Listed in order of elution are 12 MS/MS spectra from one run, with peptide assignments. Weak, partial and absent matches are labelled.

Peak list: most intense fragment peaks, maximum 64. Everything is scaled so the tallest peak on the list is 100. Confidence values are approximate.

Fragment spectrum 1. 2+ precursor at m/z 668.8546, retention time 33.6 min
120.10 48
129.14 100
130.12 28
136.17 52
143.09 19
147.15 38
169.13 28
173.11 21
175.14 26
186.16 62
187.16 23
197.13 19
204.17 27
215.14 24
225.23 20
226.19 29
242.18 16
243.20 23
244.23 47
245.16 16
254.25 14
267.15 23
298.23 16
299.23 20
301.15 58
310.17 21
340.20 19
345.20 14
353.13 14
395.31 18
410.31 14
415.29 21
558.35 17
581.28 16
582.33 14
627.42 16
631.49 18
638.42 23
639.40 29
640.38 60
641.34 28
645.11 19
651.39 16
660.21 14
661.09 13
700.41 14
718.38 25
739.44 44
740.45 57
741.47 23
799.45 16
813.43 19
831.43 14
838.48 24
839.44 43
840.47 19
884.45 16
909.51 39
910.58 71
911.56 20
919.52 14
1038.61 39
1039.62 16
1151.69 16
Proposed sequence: GQLQAVTGGYSVR via the M+1 peak
Estimated confidence: 98%
Explained peaks:
- 186.16: b2
- 136.17: immonium Y
- 739.44: y7
- 909.51: y9
- 169.13: b2-NH3
- 175.14: y1
- 838.48: y8
- 638.42: y6
- 299.23: b3
- 581.28: y5
- 410.31: b4-NH3

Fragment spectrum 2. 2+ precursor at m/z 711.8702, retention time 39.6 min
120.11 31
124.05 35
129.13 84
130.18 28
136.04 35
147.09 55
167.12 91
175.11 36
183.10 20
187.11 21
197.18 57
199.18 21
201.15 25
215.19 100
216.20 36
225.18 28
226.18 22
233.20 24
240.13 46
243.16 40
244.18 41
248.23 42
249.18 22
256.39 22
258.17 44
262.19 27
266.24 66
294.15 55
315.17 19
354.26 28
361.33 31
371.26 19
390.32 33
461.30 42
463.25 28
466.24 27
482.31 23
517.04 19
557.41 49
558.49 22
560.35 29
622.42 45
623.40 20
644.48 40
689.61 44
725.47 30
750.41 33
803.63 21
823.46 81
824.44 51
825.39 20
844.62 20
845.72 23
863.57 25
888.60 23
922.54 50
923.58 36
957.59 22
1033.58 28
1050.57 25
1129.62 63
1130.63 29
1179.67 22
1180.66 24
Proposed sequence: H[Carbamidomethyl]VGDLGNIVAGADK
Estimated confidence: 50%
Competing matches: [Carbamidomethyl]-HVGDLGNIVAGADK 15%
Positional isomers that this scan does not fully resolve.
Explained peaks, taking the likeliest candidate:
- 167.12: a1
- 129.13: y1-H2O
- 266.24: a2
- 1129.62: y12
- 147.09: y1
- 294.15: b2
- 461.30: y5
- 390.32: y4
- 750.41: b7
- 1130.63: y12 13C
- 560.35: y6
- 1033.58: b10
- 466.24: b4
- 262.19: y2
- 863.57: b8
- 957.59: y10
- 844.62: y9
- 315.17: y3-H2O

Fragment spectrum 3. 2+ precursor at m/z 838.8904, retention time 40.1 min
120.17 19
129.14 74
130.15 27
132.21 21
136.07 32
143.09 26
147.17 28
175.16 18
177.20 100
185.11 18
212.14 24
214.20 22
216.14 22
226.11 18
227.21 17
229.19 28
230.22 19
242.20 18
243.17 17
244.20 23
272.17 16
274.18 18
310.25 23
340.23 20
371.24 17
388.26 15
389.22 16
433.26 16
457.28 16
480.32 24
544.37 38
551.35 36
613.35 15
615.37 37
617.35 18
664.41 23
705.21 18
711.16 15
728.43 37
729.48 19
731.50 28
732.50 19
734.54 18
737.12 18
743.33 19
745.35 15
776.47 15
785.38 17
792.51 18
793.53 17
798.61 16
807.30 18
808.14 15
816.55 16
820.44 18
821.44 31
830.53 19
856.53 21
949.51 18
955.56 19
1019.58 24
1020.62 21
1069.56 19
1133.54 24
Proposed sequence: [Carbamidomethyl]-FPNQNYQIASM[Oxidation]YK
Estimated confidence: 90%
Explained peaks:
- 177.20: a1
- 129.14: y1-H2O
- 544.37: y4 or b4
- 615.37: y5
- 728.43: y6
- 136.07: immonium Y
- 821.44: b6
- 147.17: y1
- 1133.54: y9 or b9
- 1019.58: y8
- 310.25: y2
- 856.53: y7
- 120.17: immonium F
- 729.48: y6 13C
- 949.51: b7
- 274.18: a2
- 737.12: y12^2
- 457.28: y3
- 388.26: a3

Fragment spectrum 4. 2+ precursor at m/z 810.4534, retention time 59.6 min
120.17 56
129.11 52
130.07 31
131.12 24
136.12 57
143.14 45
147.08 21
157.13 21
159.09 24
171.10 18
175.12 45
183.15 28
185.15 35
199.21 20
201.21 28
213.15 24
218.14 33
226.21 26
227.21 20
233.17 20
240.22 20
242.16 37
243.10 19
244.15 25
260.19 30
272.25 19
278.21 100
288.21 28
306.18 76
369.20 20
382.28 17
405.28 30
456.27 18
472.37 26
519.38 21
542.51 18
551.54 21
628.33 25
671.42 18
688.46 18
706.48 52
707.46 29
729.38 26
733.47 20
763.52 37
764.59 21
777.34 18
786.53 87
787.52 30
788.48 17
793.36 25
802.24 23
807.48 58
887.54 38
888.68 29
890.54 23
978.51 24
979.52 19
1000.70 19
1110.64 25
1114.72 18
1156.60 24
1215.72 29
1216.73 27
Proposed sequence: [Carbamidomethyl]-TFVTNLTPGITSLAK
Estimated confidence: 85%
Explained peaks:
- 278.21: a2
- 786.53: y8
- 306.18: b2
- 120.17: immonium F
- 129.11: y1-H2O
- 887.54: y9
- 218.14: y2
- 405.28: b3
- 787.52: y8 13C
- 1215.72: y12
- 288.21: b2-H2O
- 1216.73: y12 13C
- 159.09: b1
- 519.38: y5
- 147.08: y1
- 733.47: b6
- 1000.70: y10
- 1114.72: y11
- 671.42: y7-H2O

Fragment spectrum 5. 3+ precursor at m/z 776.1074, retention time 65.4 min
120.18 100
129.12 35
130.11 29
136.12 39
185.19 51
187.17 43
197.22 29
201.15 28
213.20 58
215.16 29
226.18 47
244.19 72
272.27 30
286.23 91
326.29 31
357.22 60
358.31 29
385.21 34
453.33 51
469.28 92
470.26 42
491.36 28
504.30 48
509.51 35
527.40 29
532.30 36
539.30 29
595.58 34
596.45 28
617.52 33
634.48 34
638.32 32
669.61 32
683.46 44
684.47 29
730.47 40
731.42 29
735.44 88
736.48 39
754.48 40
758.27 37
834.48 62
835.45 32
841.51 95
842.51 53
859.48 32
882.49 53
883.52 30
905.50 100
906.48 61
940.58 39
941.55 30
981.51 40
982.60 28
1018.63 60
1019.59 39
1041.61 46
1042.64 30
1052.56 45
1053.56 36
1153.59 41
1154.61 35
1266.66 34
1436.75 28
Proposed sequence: VLIYQIEPSQLTVSATLPQPK via the M+1 peak
Estimated confidence: 99%
Explained peaks:
- 841.51: y8
- 469.28: y4
- 244.19: y2
- 213.20: b2
- 842.51: y8 13C
- 185.19: a2
- 226.18: y2-H2O
- 1041.61: y10 or b19^2
- 683.46: y6
- 730.47: b6
- 754.48: y7
- 136.12: immonium Y
- 940.58: y9
- 129.12: y1-H2O
- 617.52: b5
- 859.48: b7
- 326.29: b3

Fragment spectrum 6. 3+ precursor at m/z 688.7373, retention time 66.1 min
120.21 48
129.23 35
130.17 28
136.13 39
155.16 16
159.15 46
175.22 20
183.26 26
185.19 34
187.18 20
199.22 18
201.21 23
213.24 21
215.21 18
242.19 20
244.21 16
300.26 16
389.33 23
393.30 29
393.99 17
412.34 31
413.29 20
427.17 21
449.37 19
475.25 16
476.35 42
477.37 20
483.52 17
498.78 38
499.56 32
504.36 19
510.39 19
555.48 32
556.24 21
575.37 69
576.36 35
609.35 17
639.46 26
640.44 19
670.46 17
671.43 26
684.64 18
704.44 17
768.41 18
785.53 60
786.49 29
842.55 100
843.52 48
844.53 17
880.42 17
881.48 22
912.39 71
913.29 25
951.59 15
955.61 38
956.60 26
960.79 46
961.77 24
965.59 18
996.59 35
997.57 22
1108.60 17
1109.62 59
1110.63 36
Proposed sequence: [Carbamidomethyl]-SPGFVRPVVLLGPIADITR
Estimated confidence: 45%
Explained peaks:
- 842.55: y8
- 912.39: y17^2
- 575.37: y5
- 785.53: y7
- 1109.62: b10
- 843.52: y8 13C
- 120.21: immonium F
- 960.79: y18^2
- 955.61: y9
- 498.78: b9^2
- 1110.63: b10 13C
- 576.36: y5 13C
- 996.59: b9
- 555.48: b10^2
- 786.49: y7 13C
- 393.30: y7^2
- 671.43: y6-NH3
- 956.60: y9 13C
- 389.33: y3
- 997.57: b9 13C
- 242.19: b2
- 175.22: y1
- 449.37: b8^2
- 504.36: y4
- 670.46: y6-H2O
- 951.59: y18-H2O^2

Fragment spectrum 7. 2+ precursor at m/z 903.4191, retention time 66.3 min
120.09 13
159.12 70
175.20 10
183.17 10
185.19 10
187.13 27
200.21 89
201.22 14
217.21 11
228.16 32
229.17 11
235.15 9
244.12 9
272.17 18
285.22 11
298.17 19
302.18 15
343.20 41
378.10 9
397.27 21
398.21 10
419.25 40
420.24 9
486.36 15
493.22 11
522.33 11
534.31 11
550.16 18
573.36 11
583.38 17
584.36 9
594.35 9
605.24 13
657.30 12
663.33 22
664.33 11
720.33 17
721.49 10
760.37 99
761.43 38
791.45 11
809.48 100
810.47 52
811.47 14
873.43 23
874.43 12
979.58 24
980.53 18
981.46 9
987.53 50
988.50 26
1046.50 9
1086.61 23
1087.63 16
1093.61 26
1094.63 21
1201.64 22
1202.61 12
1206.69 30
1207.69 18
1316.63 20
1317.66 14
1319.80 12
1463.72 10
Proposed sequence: [Carbamidomethyl]-GLDFDDVNLPEDFPR
Estimated confidence: 70%
Explained peaks:
- 760.37: y6
- 200.21: a2
- 987.53: y8
- 343.20: b3
- 419.25: y3
- 761.43: y6 13C
- 228.16: b2
- 988.50: y8 13C
- 873.43: y7
- 1086.61: y9
- 1201.64: y10
- 663.33: y5
- 1316.63: y11
- 272.17: y2
- 720.33: b6
- 1087.63: y9 13C
- 1317.66: y11 13C
- 120.09: immonium F
- 605.24: b5
- 1202.61: y10 13C
- 874.43: y7 13C
- 534.31: y4
- 664.33: y5 13C
- 1463.72: y12
- 721.49: b6 13C
- 175.20: y1
- 420.24: y3 13C
- 1046.50: b9

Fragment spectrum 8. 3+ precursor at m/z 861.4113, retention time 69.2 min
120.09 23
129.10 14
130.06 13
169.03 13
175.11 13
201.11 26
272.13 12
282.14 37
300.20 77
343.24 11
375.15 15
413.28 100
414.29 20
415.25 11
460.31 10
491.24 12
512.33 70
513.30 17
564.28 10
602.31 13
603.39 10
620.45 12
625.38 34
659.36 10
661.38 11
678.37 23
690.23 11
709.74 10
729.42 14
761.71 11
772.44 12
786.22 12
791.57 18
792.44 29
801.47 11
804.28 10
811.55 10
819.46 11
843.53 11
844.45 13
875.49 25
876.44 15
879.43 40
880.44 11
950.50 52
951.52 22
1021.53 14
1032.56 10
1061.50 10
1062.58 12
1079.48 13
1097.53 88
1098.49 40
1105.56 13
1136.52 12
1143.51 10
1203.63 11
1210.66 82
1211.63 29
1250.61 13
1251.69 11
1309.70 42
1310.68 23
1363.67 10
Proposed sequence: IFNISDADGDGILNDTELNNFQR via the M+1 peak
Estimated confidence: 99%
Explained peaks:
- 678.37: y5
- 120.09: immonium F
- 791.57: y6
- 375.15: b3
- 1021.53: y8
- 175.11: y1
- 1250.61: y10
- 1105.56: b11
- 1136.52: y9
- 690.23: b6
- 661.38: y5-NH3
- 1251.69: y10 13C
- 1363.67: y11
- 564.28: y4

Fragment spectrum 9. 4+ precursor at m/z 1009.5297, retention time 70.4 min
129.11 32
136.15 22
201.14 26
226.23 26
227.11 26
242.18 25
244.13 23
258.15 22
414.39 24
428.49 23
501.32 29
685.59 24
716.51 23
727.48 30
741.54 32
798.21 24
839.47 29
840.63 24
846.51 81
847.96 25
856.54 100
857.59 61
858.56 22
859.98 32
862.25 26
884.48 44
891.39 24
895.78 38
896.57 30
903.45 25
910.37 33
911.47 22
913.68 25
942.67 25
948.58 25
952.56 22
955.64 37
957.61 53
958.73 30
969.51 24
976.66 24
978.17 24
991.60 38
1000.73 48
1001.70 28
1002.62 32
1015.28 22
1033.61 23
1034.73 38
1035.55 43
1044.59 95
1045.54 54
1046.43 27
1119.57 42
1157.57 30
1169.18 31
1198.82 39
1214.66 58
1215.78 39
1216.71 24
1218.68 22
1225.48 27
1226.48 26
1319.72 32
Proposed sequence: DKAVGNKEIYSYILQEC[Carbamidomethyl]KPVIEELGISTPEELGLAK via the M+1 peak
Estimated confidence: 65%
Competing matches: DKAVGNKEIYSYILQ[Deamidated]EC[Carbamidomethyl]KPVIEELGISTPEELGLAK 15%; DKAVGN[Deamidated]KEIYSYILQEC[Carbamidomethyl]KPVIEELGISTPEELGLAK 5%
Explained peaks, taking the likeliest candidate:
- 856.54: y8
- 1044.59: y10
- 857.59: y8 13C
- 1214.66: y12
- 1045.54: y10 13C
- 957.61: y9
- 1215.78: y12 13C
- 955.64: b9
- 741.54: b13^2
- 129.11: y1-H2O
- 1157.57: y11
- 958.73: y9 13C
- 501.32: y5
- 839.47: y8-NH3
- 1225.48: b21^2
- 227.11: b2-NH3
- 862.25: b15^2
- 226.23: b2-H2O
- 201.14: y2-NH3
- 903.45: b23^3
- 798.21: b14^2
- 414.39: b4
- 244.13: b2
- 136.15: immonium Y

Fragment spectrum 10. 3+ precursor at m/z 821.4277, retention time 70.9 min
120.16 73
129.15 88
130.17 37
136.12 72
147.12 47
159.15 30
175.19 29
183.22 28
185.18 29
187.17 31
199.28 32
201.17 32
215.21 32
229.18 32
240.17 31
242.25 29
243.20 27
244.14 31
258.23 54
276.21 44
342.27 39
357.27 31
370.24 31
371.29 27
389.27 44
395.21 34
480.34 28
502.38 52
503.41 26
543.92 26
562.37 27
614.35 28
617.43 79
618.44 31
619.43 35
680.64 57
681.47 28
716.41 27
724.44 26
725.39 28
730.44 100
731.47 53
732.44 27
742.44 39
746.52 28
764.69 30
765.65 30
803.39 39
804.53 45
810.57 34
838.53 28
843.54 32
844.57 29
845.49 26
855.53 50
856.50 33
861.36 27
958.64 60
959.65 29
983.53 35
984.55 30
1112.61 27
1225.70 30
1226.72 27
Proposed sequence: KQIENELQEIC[Trioxidation]KDILDLLEK
Estimated confidence: 85%
Explained peaks:
- 730.44: y6
- 129.15: y1-H2O or b2^2
- 617.43: y5
- 958.64: y8
- 731.47: y6 13C
- 502.38: y4
- 855.53: b7
- 147.12: y1
- 804.53: y13^2
- 389.27: y3
- 276.21: y2
- 742.44: b6
- 342.27: a3
- 619.43: y10^2
- 983.53: b8
- 810.57: b13^2
- 856.50: b7 13C
- 843.54: y7
- 229.18: a2
- 618.44: y5 13C
- 240.17: b2-NH3
- 370.24: b3
- 1225.70: b10
- 959.65: y8 13C
- 725.39: b6-NH3
- 838.53: b7-NH3
- 1112.61: b9
- 861.36: y14^2
- 1226.72: b10 13C
- 543.92: y9^2
- 724.44: b6-H2O

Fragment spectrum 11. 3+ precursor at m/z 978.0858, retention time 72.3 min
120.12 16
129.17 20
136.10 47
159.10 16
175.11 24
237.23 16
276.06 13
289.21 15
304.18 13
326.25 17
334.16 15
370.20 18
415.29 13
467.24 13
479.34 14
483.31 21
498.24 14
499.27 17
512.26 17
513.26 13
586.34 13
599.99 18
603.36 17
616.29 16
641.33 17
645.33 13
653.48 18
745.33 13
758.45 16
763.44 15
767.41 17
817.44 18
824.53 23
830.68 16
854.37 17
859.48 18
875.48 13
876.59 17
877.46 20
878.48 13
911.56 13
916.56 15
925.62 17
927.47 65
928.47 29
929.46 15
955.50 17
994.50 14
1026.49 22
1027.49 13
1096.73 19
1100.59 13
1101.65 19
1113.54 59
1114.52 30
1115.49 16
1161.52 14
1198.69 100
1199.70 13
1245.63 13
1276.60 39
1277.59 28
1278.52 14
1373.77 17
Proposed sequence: TYTDELTALDSAC[Carbamidomethyl]DVYSVC[Carbamidomethyl]NWYER via the M+1 peak
Estimated confidence: 99%
Explained peaks:
- 927.47: y6
- 1113.54: y8
- 136.10: immonium Y
- 1276.60: y9
- 1114.52: y8 13C
- 928.47: y6 13C
- 1277.59: y9 13C
- 175.11: y1
- 824.53: b7
- 1026.49: y7
- 877.46: b8-H2O
- 653.48: y4
- 641.33: b12^2
- 767.41: y5
- 237.23: a2
- 159.10: immonium W
- 1161.52: y19^2
- 467.24: y3
- 304.18: y2
- 878.48: b8-H2O 13C
- 1027.49: y7 13C

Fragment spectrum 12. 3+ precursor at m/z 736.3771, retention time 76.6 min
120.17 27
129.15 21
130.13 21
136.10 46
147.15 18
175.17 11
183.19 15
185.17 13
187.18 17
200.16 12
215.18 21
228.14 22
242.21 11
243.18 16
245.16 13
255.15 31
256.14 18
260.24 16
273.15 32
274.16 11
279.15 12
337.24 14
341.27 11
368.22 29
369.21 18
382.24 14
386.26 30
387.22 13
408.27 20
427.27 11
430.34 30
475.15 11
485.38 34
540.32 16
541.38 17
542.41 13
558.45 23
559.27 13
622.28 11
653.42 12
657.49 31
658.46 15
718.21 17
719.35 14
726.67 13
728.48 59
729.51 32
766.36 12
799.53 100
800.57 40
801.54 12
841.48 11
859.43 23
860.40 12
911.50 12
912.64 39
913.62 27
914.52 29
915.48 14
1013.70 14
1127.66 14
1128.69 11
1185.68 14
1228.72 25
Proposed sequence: [Carbamidomethyl]-NTLVGSDDYGDTLAAVQGLLK
Estimated confidence: 70%
Explained peaks:
- 799.53: y8
- 728.48: y7
- 136.10: immonium Y
- 800.57: y8 13C
- 912.64: y9
- 485.38: b4
- 273.15: b2
- 729.51: y7 13C
- 657.49: y6
- 255.15: b2-H2O
- 430.34: y4
- 386.26: b3
- 368.22: b3-H2O
- 913.62: y9 13C
- 859.43: b8
- 558.45: y5
- 129.15: y1-H2O
- 147.15: y1
- 187.18: y3^2
- 541.38: y5-NH3
- 540.32: b10^2 or y5-H2O
- 260.24: y2
- 243.18: y2-NH3 or b4^2
- 658.46: y6 13C
- 1185.68: y12
- 1013.70: y10
- 245.16: a2
- 860.40: b8 13C
- 911.50: y18^2
- 242.21: y2-H2O
- 841.48: b8-H2O

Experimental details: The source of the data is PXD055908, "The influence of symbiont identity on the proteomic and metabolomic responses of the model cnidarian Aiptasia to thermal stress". The sample was sourced from Exaiptasia diaphana. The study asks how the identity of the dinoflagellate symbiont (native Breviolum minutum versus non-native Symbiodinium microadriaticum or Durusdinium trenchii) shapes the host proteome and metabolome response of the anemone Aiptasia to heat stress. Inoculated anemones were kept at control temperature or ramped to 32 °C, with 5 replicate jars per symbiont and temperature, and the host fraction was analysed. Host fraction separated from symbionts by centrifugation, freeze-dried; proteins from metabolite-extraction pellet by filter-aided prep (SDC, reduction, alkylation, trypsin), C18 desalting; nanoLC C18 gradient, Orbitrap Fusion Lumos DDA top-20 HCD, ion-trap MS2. The sample: material: host tissue fraction (symbionts removed). Cleaved with trypsin. Instrument: Orbitrap Fusion Lumos, HCD. The fragment scans are low resolution (about ±0.5 m/z).